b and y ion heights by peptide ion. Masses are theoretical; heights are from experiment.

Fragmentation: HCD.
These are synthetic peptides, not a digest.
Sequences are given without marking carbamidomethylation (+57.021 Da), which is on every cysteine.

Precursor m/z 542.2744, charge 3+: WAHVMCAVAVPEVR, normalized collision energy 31
{175.119, 79} <y1>
{250.645, 239} <y4^2>
{274.187, 188} <y2>
{393.165, 86} <b6^2>
{395.183, 29} <b3>
{403.230, 51} <y3>
{428.683, 133} <b7^2>
{478.217, 83} <b8^2>
{494.251, 56} <b4>
{500.283, 999} <y4>
{599.351, 213} <y5>
{625.292, 65} <b5>
{670.388, 671} <y6>
{769.457, 114} <y7>
{785.322, 75} <b6>
{856.359, 404} <b7>
{955.428, 157} <b8>
{1026.465, 253} <b9>

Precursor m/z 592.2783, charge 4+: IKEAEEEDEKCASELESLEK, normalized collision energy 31
{147.113, 225} <y1>
{242.186, 164} <b2>
{276.155, 273} <y2>
{350.679, 46} <b6^2>
{359.703, 145} <y6^2>
{371.229, 109} <b3>
{389.239, 155} <y3>
{415.201, 46} <b7^2>
{442.266, 77} <b4>
{454.534, 27} <b11^3>
{472.714, 33} <b8^2>
{476.271, 822} <y4>
{507.224, 32} <b13^3>
{537.235, 14} <b9^2>
{571.309, 185} <b5>
{583.274, 44} <y10^2>
{605.314, 999} <y5>
{647.321, 66} <y11^2>
{681.298, 122} <b11^2>
{700.351, 190} <b6>
{711.843, 63} <y12^2>
{716.817, 184} <b12^2>
{718.398, 687} <y6>
{740.667, 20} <b19^3>
{751.674, 57} <y19^3>
{760.333, 220} <b13^2>
{769.356, 170} <y13^2>
{824.854, 388} <b14^2>
{833.877, 71} <y14^2>
{847.441, 246} <y7>
{881.396, 66} <b15^2>
{934.473, 90} <y8>
{944.421, 118} <b8>
{1005.510, 59} <y9>
{1073.463, 100} <b9>
{1165.541, 61} <y10>
{1201.558, 45} <b10>

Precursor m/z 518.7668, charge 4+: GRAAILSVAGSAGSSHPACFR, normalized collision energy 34
{175.119, 274} <y1>
{235.148, 45} <b5^2>
{325.658, 71} <y5^2>
{356.204, 53} <b4>
{384.740, 41} <b8^2>
{394.187, 89} <y6^2>
{437.703, 47} <y7^2>
{469.288, 204} <b5>
{481.219, 67} <y8^2>
{509.730, 264} <y9^2>
{545.248, 222} <y10^2>
{553.255, 62} <y4>
{582.372, 182} <b6>
{588.764, 238} <y11^2>
{617.275, 523} <y12^2>
{650.308, 999} <y5>
{652.794, 446} <y13^2>
{669.404, 520} <b7>
{672.346, 66} <y20^3>
{702.328, 36} <y14^2>
{768.473, 204} <b8>
{787.367, 197} <y6>
{874.399, 90} <y7>
{961.431, 49} <y8>
{1018.452, 136} <y9>

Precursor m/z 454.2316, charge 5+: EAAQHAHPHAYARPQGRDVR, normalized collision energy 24
{201.087, 119} <b2>
{274.187, 478} <y2>
{430.234, 363} <y11^3>
{475.920, 398} <y12^3>
{508.271, 999} <y13^3>
{553.957, 192} <y14^3>
{577.636, 71} <y15^3>
{623.323, 179} <y16^3>
{644.847, 65} <y11^2>

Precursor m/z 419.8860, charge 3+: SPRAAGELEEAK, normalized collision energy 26
{147.113, 121} <y1>
{171.100, 14} <b3^2>
{185.092, 18} <b2>
{206.619, 38} <b4^2>
{218.150, 326} <y2>
{238.621, 19} <y4^2>
{242.137, 95} <b5^2>
{270.648, 61} <b6^2>
{295.163, 288} <y5^2>
{335.169, 308} <b7^2>
{341.193, 39} <b3>
{347.193, 211} <y3>
{388.195, 16} <y7^2>
{391.711, 65} <b8^2>
{412.230, 108} <b4>
{456.233, 39} <b9^2>
{459.232, 51} <y9^2>
{476.235, 861} <y4>
{483.267, 258} <b5>
{520.754, 26} <b10^2>
{537.283, 119} <y10^2>
{540.289, 442} <b6>
{585.809, 292} <y11^2>
{589.319, 753} <y5>
{669.331, 999} <b7>
{718.362, 84} <y6>
{775.383, 136} <y7>
{782.416, 100} <b8>
{846.420, 10} <y8>
{911.458, 27} <b9>